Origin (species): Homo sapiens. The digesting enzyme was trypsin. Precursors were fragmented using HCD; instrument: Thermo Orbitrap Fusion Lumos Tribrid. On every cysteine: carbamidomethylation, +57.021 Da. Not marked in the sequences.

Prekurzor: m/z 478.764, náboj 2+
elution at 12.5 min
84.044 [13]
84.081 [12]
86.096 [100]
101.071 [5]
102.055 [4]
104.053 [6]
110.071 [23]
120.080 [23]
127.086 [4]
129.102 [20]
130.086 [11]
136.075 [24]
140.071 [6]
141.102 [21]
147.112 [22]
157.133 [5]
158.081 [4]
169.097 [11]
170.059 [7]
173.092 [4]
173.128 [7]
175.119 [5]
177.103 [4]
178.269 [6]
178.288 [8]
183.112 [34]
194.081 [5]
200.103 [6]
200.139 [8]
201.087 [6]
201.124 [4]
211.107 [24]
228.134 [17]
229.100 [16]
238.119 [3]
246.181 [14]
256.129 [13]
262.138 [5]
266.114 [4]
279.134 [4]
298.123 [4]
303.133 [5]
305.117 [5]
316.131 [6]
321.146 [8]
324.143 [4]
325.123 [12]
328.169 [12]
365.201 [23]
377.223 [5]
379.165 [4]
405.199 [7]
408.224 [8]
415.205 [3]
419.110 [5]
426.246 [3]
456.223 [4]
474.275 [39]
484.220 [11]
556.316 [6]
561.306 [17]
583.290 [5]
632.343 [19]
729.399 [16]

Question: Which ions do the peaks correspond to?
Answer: 84.081: imm. K-NH3; 86.096: imm. L/I; 104.053: imm. M; 129.102: y(1)-H2O; 130.086: y(1)-NH3; 141.102: internal PA-CO; 147.112: y(1); 169.097: internal PA; 200.139: a(2); 211.107: b(2)-NH3; 228.134: b(2); 229.100: internal PM; 238.119: internal PAS-H2O; 246.181: y(2); 256.129: internal PAS; 298.123: internal SPM-H2O; 316.131: internal SPM; 328.169: internal PMV; 365.201: y(7)²⁺; 377.223: y(3); 474.275: y(4); 484.220: internal PASPM; 561.306: y(5); 583.290: internal PASPMV; 632.343: y(6); 729.399: y(7)

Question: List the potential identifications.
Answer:
1) LNPASPMVK - firm

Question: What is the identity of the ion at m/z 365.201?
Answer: The peak at m/z 365.201 is the ion y(7)²⁺, which here means the last 7 residues (PASPMVK), charge 2+.